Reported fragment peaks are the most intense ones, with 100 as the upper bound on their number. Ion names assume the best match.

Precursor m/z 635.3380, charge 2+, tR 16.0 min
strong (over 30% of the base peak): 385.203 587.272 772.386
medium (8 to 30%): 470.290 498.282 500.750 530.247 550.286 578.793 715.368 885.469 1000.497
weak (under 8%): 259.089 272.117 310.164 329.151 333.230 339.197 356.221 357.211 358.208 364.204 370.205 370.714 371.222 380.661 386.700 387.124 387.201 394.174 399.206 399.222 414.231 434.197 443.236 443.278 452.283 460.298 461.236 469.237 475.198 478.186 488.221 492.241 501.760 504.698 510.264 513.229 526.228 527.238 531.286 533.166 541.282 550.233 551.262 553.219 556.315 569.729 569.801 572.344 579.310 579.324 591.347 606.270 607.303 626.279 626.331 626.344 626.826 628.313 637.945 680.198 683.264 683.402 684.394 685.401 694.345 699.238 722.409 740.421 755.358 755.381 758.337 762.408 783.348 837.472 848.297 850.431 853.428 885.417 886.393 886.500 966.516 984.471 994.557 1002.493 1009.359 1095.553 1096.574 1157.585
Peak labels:
530.25	y4
587.27	y5
715.37	y6
772.39	y7
386.70	y7 2+
885.47	y8
443.24	y8 2+
1000.50	y9
500.75	y9 2+
550.29	y10 2+
578.79	y11 2+
385.20	b4
498.28	b5
683.40	b7
740.42	b8
370.71	b8 2+
837.47	b9
966.52	b10
1095.55	b11
513.23	y4-NH3
755.36	y7-NH3
492.24	y9-NH3 2+
541.28	y10-H2O 2+
722.41	b8-H2O
357.21	a4
470.29	a5
626.33	precursor-H2O 2+
626.83	precursor-NH3 2+
259.09	internal-EE
414.23	internal-DIGK
Candidate: LGVDIGKGPEER
How sure: 99%
Calculated monoisotopic mass: 1268.6725 Da
Error: -8.7 ppm
Cleavages seen: 11 of 11
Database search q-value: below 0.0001

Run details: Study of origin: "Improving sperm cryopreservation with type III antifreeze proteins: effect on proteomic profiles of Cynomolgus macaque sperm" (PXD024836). Experimental condition: organism: Macaca fascicularis; material: sperm. The digest was prepared with trypsin. The data come from timsTOF Pro.